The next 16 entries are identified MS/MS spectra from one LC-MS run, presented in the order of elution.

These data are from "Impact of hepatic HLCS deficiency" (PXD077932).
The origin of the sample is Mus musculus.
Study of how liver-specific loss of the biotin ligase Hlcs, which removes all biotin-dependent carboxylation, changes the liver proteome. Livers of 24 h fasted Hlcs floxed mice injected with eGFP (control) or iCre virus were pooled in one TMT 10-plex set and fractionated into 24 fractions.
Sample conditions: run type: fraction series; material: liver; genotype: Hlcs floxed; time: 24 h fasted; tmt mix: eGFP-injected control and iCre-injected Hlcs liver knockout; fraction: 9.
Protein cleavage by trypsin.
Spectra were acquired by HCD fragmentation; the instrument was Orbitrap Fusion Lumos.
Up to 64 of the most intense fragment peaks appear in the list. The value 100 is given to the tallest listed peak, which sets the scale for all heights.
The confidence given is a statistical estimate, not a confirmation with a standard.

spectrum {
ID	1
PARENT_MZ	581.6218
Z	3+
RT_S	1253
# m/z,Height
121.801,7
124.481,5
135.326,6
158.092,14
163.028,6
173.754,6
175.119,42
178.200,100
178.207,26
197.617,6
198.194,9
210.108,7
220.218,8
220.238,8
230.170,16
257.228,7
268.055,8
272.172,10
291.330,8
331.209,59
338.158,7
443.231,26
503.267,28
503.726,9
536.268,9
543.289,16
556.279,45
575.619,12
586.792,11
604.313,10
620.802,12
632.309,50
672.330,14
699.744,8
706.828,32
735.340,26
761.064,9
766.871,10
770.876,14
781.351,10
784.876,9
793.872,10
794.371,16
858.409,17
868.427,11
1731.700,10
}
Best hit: (tmt)-GSEEPEGREPDGVR
Reliability: 0.99
Order not fixed by the main ion series: G1-E3, P5-E6, G7-R8, P10-D11
Ions assigned: y3 (331.21), b4 (632.31), y10^2 (556.28), y1 (175.12), b11^2 (706.83), b3 (503.27), y8^2 (443.23), b12^2 (735.34), b6 (858.41), tag ion (230.17), y5 (543.29), y1-17 (158.09), y6 (672.33), parent-18^3 (575.62), y11^2 (620.80), y8-17 (868.43), a4 (604.31), b8^2 (536.27), b13^2 (784.88)

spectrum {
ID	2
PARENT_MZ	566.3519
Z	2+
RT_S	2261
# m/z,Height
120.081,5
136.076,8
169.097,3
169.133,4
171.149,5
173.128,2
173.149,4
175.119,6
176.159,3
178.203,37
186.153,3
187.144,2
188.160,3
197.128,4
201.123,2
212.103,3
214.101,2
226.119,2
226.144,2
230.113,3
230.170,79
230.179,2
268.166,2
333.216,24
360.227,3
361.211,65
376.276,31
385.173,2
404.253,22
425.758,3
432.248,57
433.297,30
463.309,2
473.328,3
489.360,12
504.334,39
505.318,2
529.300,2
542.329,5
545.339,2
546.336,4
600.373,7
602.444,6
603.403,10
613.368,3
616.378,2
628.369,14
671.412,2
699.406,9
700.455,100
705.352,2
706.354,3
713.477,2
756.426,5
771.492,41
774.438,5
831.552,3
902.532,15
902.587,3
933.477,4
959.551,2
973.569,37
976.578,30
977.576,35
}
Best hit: (tmt)-MAPVAGK(tmt)
Reliability: 0.99
Order not fixed by the main ion series: none
Ions assigned: y5 (700.46), tag ion (230.17), b1 (361.21), b2 (432.25), y6 (771.49), y3 (504.33), y1 (376.28), y2 (433.30), a1 (333.22), a2 (404.25), b4 (628.37), y4 (603.40), b5 (699.41), a4 (600.37), b6 (756.43), internal PV-28 (169.13), internal PV (197.13), internal AP (169.10), b3 (529.30), internal APV (268.17), a5 (671.41)

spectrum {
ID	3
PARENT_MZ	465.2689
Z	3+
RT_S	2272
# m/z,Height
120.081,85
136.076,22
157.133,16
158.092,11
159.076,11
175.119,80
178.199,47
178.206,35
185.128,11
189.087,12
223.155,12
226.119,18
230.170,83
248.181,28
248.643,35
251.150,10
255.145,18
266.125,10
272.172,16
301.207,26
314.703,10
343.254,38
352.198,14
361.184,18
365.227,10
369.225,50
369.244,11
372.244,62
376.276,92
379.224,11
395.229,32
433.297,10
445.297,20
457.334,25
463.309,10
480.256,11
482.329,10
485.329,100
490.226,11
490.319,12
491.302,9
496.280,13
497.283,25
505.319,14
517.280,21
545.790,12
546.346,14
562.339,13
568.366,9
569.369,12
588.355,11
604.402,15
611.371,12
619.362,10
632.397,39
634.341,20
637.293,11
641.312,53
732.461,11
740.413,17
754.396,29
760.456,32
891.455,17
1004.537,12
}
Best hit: (tmt)-AALFQHQPPR
Reliability: 0.99
Order not fixed by the main ion series: none
Ions assigned: b3 (485.33), imm(F) (120.08), tag ion (230.17), y1 (175.12), b2 (372.24), y3 (369.23), b4 (632.40), b5 (760.46), b1 (301.21), a3 (457.33), y4 (497.28), y5 (634.34), y2-17 (255.15), y2 (272.17), a4 (604.40), y3-17 (352.20), y1-17 (158.09), a5 (732.46), y4-17 (480.26)

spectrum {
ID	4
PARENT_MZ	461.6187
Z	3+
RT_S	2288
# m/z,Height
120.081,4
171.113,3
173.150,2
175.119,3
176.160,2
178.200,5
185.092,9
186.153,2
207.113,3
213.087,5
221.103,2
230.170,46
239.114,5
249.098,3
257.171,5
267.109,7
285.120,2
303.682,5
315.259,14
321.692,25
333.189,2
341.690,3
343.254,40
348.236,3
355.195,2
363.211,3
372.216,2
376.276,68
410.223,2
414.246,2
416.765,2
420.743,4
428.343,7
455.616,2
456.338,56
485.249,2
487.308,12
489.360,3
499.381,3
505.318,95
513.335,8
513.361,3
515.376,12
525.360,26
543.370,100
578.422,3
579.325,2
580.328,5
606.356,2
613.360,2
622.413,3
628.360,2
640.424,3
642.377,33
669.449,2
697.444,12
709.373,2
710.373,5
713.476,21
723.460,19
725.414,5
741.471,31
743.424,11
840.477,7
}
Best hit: (tmt)-LLSPTHEK(tmt)
Reliability: 0.99
Order not fixed by the main ion series: none
Ions assigned: b3 (543.37), y2 (505.32), y1 (376.28), b2 (456.34), tag ion (230.17), b1 (343.25), y3 (642.38), b5 (741.47), b3-18 (525.36), y3^2 (321.69), a5 (713.48), b5-18 (723.46), a1 (315.26), y2-18 (487.31), a3 (515.38), y4 (743.42), internal SP (185.09), y5 (840.48), a2 (428.34), internal HE (267.11), internal TH (239.11), y4-18 (725.41), y5^2 (420.74), y4-18^2 (363.21), b4 (640.42), b4-18 (622.41), internal HE-18 (249.10), internal TH-18 (221.10), y4^2 (372.22), parent-18^3 (455.62)

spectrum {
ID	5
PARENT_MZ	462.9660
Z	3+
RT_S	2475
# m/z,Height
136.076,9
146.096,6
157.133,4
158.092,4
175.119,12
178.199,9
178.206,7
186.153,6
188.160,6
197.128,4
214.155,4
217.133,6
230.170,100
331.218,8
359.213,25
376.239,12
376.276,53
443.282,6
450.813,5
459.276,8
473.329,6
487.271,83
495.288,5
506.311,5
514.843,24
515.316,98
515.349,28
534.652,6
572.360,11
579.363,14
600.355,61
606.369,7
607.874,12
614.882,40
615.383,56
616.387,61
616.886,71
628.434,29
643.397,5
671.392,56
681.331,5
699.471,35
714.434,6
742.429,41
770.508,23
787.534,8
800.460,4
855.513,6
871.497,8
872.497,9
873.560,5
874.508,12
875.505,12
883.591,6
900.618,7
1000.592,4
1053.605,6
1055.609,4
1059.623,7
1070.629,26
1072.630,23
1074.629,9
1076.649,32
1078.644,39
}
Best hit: (tmt)-EQLAALRK(tmt)
Reliability: 0.99
Order not fixed by the main ion series: none
Ions assigned: tag ion (230.17), b2 (487.27), b3 (600.36), b4 (671.39), y1 (376.28), b5 (742.43), y4-17 (699.47), y3-17 (628.43), y2-17 (515.35), b1 (359.21), y7^2 (514.84), y5-17 (770.51), a3 (572.36), y5 (787.53), a1 (331.22), a2 (459.28), y6 (900.62), y6-17 (883.59), b6 (855.51), a5 (714.43), b7^2 (506.31), y6^2 (450.81), a4 (643.40)

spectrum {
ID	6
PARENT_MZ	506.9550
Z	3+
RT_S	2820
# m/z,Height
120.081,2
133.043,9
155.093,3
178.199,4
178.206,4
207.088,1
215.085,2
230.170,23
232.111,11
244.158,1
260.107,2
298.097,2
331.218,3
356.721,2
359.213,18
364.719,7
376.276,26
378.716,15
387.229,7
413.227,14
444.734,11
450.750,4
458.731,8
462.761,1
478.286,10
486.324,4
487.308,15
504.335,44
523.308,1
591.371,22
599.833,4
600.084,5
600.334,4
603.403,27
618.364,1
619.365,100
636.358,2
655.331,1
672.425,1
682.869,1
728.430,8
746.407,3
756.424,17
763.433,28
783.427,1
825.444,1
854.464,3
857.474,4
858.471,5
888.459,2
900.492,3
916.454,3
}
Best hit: (tmt)-EFLHC(cam)VQK(tmt)
Reliability: 0.99
Order not fixed by the main ion series: F2-L3
Ions assigned: b3 (619.37), y2 (504.34), y4 (763.43), y3 (603.40), y1 (376.28), tag ion (230.17), a3 (591.37), b1 (359.21), b4 (756.42), y2-17 (487.31), b4^2 (378.72), internal C(cam)V-28 (232.11), a2 (478.29), imm(C(cam)) (133.04), a4 (728.43), b5^2 (458.73), y2-18 (486.32), y5^2 (450.75), y4-17 (746.41), a1 (331.22), b5 (916.45), y5 (900.49), internal HC(cam) (298.10), imm(F) (120.08), internal C(cam)V (260.11), a5 (888.46), y2-17^2 (244.16)

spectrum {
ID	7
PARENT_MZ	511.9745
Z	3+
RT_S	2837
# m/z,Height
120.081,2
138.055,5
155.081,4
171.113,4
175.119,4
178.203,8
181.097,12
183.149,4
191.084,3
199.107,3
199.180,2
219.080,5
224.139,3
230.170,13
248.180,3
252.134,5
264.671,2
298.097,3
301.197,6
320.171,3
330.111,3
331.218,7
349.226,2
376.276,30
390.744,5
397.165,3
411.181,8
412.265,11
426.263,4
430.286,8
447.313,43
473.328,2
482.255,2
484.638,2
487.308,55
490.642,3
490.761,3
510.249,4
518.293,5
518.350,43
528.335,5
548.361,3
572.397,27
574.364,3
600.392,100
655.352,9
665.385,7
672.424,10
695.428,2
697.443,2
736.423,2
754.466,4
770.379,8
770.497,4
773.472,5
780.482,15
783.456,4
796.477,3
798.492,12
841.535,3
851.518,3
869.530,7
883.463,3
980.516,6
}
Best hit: (tmt)-TVGLPTAM(ox)AAK(tmt)
Reliability: 0.99
Order not fixed by the main ion series: none
Ions assigned: b4 (600.39), b3 (487.31), y3 (518.35), y2 (447.31), y1 (376.28), a4 (572.40), b6-18 (780.48), tag ion (230.17), b6 (798.49), internal PT-18 (181.10), y5-64 (672.42), b2 (430.29), b7 (869.53), y4 (665.39), b1 (331.22), internal AM(ox) (219.08), y6-64 (773.47), internal GL (171.11), a6 (770.50), internal AM(ox)-28 (191.08), b7-18 (851.52), internal PT (199.11), a7 (841.54), parent-64^3 (490.64), y5 (736.42), b5 (697.44)

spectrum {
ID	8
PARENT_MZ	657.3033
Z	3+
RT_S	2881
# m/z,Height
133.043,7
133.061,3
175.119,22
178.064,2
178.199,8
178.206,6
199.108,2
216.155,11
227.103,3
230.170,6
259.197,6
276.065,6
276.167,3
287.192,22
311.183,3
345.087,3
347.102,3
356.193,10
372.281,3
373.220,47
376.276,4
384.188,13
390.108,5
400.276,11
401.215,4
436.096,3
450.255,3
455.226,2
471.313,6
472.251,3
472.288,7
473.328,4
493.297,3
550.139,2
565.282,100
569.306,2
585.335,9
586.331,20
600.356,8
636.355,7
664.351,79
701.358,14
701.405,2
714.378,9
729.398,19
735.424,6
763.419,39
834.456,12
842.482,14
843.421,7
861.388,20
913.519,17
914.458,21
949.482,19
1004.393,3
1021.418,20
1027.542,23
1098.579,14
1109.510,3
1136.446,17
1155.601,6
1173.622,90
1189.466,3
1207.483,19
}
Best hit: (tmt)-GYDVVADC(cam)C(cam)DNVPTR
Reliability: 0.99
Order not fixed by the main ion series: none
Ions assigned: b3 (565.28), b4 (664.35), y3 (373.22), b5 (763.42), b1 (287.19), y1 (175.12), y5 (586.33), y7 (861.39), y8 (1021.42), b7 (949.48), y10 (1207.48), y9 (1136.45), y6 (701.36), b6 (834.46), y3-17 (356.19), imm(C(cam)) (133.04), a4 (636.36), y4 (472.29), internal DC(cam) (276.07), a1 (259.20), a5 (735.42), tag ion (230.17), internal C(cam)DN (390.11), internal DC(cam)C(cam) (436.10), b2 (450.26), y10-18 (1189.47), y8-17 (1004.39), y2 (276.17), b8 (1109.51), internal ADC(cam) (347.10), internal C(cam)C(cam)DN (550.14), y5-17 (569.31), internal PT (199.11)

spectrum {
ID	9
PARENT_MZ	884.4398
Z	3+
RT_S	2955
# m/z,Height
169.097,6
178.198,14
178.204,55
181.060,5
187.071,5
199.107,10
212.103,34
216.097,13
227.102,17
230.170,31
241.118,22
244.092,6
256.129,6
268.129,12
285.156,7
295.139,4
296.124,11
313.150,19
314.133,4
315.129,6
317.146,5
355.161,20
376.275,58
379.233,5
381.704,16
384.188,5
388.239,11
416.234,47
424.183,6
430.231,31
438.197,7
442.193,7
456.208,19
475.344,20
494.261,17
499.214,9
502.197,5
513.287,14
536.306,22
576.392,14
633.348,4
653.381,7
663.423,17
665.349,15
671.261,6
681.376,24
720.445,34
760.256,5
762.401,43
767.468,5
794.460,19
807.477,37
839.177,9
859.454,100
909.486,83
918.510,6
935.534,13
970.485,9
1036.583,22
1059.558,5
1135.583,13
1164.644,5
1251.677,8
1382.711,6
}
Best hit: (tmt)-GEPPALDPESQGGEAQPPEC(cam)K(tmt)
Reliability: 0.99
Order not fixed by the main ion series: G1-E2, P4-A5, P8-E9, S10-A15
Ions assigned: y5 (859.45), b7 (909.49), y1 (376.28), b2 (416.23), y4 (762.40), tag ion (230.17), y5^2 (430.23), b5 (681.38), y2 (536.31), b6 (794.46), internal EP (227.10), y6^2 (494.26), y4^2 (381.70), y3 (665.35), b3 (513.29), internal SQ (216.10), b9 (1135.58), a2 (388.24), internal PES-18 (296.12), internal EP-28 (199.11), internal PESQG (499.21), y6-17 (970.49), a5 (653.38), internal PESQ (442.19), internal GGEA (315.13), internal PA (169.10), internal GGE (244.09), internal GE (187.07), internal PPAL (379.23), internal PES (314.13)

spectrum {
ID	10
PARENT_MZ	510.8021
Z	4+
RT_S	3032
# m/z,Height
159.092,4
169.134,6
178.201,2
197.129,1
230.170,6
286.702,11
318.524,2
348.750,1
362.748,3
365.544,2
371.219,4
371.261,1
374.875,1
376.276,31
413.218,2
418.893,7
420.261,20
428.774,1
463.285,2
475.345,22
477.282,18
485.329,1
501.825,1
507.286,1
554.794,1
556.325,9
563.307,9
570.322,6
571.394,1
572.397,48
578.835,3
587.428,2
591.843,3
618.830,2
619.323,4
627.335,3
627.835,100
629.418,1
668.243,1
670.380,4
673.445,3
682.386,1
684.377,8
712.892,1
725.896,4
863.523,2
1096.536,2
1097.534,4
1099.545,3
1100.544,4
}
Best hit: (tmt)-K(tmt)HDNWDLTPVK(tmt)
Reliability: 0.99
Order not fixed by the main ion series: none
Ions assigned: b6^2 (627.84), y3 (572.40), y1 (376.28), y2 (475.35), b3^2 (420.26), b4^2 (477.28), y3^2 (286.70), b7^2 (684.38), b6^3 (418.89), tag ion (230.17), internal PV-28 (169.13), b5^2 (570.32), b8-18^2 (725.90), imm(W) (159.09), b6-17^2 (619.32), b2^2 (362.75), y4 (673.45), b6-18^2 (618.83), b1 (587.43), b4^3 (318.52), internal PV (197.13)

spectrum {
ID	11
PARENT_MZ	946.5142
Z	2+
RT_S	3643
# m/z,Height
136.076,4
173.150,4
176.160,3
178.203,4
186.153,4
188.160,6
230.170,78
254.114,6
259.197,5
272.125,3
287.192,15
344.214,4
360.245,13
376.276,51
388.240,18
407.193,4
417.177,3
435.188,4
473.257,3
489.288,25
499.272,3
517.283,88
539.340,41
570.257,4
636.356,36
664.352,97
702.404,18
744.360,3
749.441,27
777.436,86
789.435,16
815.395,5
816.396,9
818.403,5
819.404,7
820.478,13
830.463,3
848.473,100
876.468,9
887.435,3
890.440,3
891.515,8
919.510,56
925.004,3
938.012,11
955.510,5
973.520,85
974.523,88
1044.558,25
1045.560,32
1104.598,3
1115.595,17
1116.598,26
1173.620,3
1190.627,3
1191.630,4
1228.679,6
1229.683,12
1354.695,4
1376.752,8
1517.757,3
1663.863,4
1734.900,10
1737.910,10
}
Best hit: (tmt)-GTEFLAAPSSYYK(tmt)
Reliability: 0.99
Order not fixed by the main ion series: none
Ions assigned: b6 (848.47), b4 (664.35), y6 iso1 (974.52), b3 (517.28), b5 (777.44), y6 (973.52), tag ion (230.17), b7 (919.51), y1 (376.28), y2 (539.34), a4 (636.36), y7 iso1 (1045.56), a5 (749.44), a3 (489.29), y7 (1044.56), y3 (702.40), b2 (388.24), y8 (1115.60), y4 (789.44), b1 (287.19), a6 (820.48), a2 (360.25), y5 (876.47), a7 (891.52), y9 (1228.68), internal PSS-18 (254.11), a1 (259.20), y6-18 (955.51), imm(Y) (136.08), internal PSSY (435.19), b10 iso1 (1191.63), internal PSS (272.13), b3-18 (499.27), b6-18 (830.46), b10 (1190.63)

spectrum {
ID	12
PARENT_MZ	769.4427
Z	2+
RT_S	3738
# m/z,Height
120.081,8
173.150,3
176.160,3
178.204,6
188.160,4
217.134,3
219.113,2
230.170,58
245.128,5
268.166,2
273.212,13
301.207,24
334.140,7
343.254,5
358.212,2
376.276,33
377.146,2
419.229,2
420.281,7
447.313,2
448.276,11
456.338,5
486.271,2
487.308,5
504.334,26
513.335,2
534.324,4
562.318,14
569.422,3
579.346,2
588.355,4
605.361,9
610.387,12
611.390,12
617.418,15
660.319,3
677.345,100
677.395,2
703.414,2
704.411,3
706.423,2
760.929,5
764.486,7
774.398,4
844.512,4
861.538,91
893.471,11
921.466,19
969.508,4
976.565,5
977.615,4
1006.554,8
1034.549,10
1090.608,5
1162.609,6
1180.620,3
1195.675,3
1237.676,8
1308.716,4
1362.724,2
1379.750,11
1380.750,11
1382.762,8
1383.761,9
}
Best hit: (tmt)-AFNDPFIQK(tmt)
Reliability: 0.99
Order not fixed by the main ion series: none
Ions assigned: b4 (677.35), y5 (861.54), tag ion (230.17), y1 (376.28), y2 (504.33), b1 (301.21), b6 (921.47), y3 (617.42), b3 (562.32), a1 (273.21), a6 (893.47), b2 (448.28), b7 (1034.55), a7 (1006.55), imm(F) (120.08), y8 (1237.68), y4 (764.49), a2 (420.28), b8 (1162.61), y6 (976.57), parent-17^2 (760.93), internal PF (245.13), y7 (1090.61), y2-17 (487.31), a3 (534.32), b5 (774.40), y5-17 (844.51), b4-17 (660.32), internal PF-28 (217.13), internal PFI (358.21), internal PFIQ (486.27), internal FND (377.15)

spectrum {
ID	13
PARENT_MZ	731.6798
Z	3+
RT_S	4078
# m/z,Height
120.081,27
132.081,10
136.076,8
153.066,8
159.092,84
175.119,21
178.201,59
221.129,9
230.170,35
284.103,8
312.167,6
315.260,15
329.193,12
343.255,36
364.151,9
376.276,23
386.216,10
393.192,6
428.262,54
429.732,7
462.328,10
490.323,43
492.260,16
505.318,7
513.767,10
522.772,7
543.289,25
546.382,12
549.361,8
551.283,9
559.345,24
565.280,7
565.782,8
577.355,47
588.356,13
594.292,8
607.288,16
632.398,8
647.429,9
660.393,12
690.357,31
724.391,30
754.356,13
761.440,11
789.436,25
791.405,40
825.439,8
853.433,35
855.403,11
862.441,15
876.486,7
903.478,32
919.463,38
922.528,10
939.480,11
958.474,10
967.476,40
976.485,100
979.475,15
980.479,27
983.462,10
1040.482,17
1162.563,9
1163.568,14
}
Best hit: (tmt)-LFSM(ox)ENWGGATFDVAM(ox)R
Reliability: 0.99
Order not fixed by the main ion series: G9-A10, A15-M16
Ions assigned: y10-64 (976.49), imm(W) (159.09), y4-64 (428.26), b3 (577.36), b2 (490.32), b6 (967.48), y7-64 (791.41), y9-64 (919.46), b1 (343.26), b5 (853.43), tag ion (230.17), b6-64 (903.48), y6-64 (690.36), b4 (724.39), imm(F) (120.08), y5-64 (543.29), b5-64 (789.44), b3-18 (559.35), y1 (175.12), y10 (1040.48), y5 (607.29), y4 (492.26), y8-64 (862.44), a1 (315.26), y6 (754.36), b4-64 (660.39), y3-64 (329.19), y7 (855.40), a6 (939.48), y9 (983.46), a2 (462.33), internal TFD (364.15), y11-64 (1162.56), y2-17^2 (153.07), a3 (549.36), a5 (825.44), y3 (393.19)

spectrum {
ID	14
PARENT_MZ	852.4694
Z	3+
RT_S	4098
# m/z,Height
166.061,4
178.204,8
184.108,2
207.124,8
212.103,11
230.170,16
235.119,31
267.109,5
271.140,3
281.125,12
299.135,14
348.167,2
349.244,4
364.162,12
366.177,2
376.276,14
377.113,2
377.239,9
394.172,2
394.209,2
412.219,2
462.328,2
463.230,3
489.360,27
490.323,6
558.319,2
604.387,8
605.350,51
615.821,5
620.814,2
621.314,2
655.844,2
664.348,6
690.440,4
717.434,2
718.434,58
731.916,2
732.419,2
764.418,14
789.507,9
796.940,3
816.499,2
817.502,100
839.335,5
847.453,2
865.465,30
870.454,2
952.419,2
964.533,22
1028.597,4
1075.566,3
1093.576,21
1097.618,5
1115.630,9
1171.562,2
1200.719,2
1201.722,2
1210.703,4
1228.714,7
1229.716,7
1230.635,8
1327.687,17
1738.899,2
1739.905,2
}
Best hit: (tmt)-FIDLVPNSLPHEVTC(cam)DIK(tmt)
Reliability: 0.99
Order not fixed by the main ion series: P6-N7
Ions assigned: b5 (817.50), b4 (718.43), b3 (605.35), internal PH (235.12), y5 (865.47), y2 (489.36), y6 (964.53), y7 (1093.58), y9 (1327.69), tag ion (230.17), internal PNS (299.14), y4 (764.42), y1 (376.28), internal PHE (364.16), internal PNS-18 (281.13), internal PN (212.10), b1 (377.24), b8 (1115.63), a5 (789.51), internal PH-28 (207.12), y3 (604.39), y8 (1230.64), b9 iso1 (1229.72), b9 (1228.71), b2 (490.32), y9^2 (664.35), y8^2 (615.82), internal HE (267.11), b8-18 (1097.62), b7 (1028.60), b9-18 (1210.70), a4 (690.44), a1 (349.24), internal PHEV (463.23), y7-18 (1075.57), internal HEV-18 (348.17), a2 (462.33), internal HEV (366.18), b11^2 iso1 (732.42), y13 iso1 (1739.91), a9 iso1 (1201.72), b11^2 (731.92), y5-18 (847.45), a9 (1200.72), internal PN-28 (184.11), internal PNSL (412.22), y13 (1738.90), internal TC(cam)D (377.11)

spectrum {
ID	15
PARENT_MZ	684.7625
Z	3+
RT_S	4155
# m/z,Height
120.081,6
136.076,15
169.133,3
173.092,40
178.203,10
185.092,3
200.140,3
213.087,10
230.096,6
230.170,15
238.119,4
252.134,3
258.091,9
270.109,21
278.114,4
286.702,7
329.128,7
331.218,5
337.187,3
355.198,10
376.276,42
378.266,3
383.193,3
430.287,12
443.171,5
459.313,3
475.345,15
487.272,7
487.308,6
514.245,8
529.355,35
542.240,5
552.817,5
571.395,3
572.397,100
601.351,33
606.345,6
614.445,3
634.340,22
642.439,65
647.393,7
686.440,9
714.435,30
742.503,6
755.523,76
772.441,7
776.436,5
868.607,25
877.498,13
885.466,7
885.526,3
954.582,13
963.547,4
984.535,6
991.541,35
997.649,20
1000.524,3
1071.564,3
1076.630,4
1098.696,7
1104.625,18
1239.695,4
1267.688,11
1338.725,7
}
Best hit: (tmt)-TVVILIETPDGIPVK(tmt)
Reliability: 0.99
Order not fixed by the main ion series: P9-D10, G11-I12
Ions assigned: y3 (572.40), b5 (755.52), b4 (642.44), y1 (376.28), b3 (529.36), b6 (868.61), internal PDG (270.11), b7 (997.65), tag ion (230.17), y2 (475.35), y7 (954.58), b2 (430.29), internal PD (213.09), y3^2 (286.70), b8 (1098.70), y5 (742.50), b1 (331.22), a4 (614.45), internal PD-28 (185.09), internal PDGI (383.19)

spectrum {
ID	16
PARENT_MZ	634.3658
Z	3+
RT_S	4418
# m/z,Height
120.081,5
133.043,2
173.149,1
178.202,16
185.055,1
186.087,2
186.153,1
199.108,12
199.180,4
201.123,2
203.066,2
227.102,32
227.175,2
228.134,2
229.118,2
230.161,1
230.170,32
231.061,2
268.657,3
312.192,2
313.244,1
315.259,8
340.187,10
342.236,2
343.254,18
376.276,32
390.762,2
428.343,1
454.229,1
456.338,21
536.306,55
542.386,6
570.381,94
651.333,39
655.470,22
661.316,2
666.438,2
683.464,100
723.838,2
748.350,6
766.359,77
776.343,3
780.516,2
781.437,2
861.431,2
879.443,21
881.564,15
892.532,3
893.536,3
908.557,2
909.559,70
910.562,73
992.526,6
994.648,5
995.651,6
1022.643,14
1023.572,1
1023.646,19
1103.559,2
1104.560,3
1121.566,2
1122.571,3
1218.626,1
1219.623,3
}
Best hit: (tmt)-ILNLPELIDDC(cam)K(tmt)
Reliability: 0.99
Order not fixed by the main ion series: none
Ions assigned: b4 (683.46), b3 (570.38), y4 (766.36), b6 iso1 (910.56), b6 (909.56), y2 (536.31), y3 (651.33), y1 (376.28), internal PE (227.10), tag ion (230.17), a4 (655.47), y5 (879.44), b2 (456.34), b1 (343.25), a6 (881.56), b7 (1022.64), internal PE-28 (199.11), internal LPE (340.19), a1 (315.26), a7 iso1 (995.65), y4-18 (748.35), a3 (542.39), y6 (992.53), a7 (994.65), internal LI-28 (199.18), b6-17 iso1 (893.54), b6-17 (892.53), y2^2 (268.66), y7-18 iso1 (1104.56), internal ID (229.12), y5-18 (861.43), b5 (780.52), internal ID-28 (201.12), imm(C(cam)) (133.04), y7-18 (1103.56), internal DD (231.06), b4-17 (666.44), internal LI (227.18), y7 (1121.57), internal LN (228.13), internal DD-28 (203.07), internal NLPE (454.23), y8 (1218.63), a2 (428.34)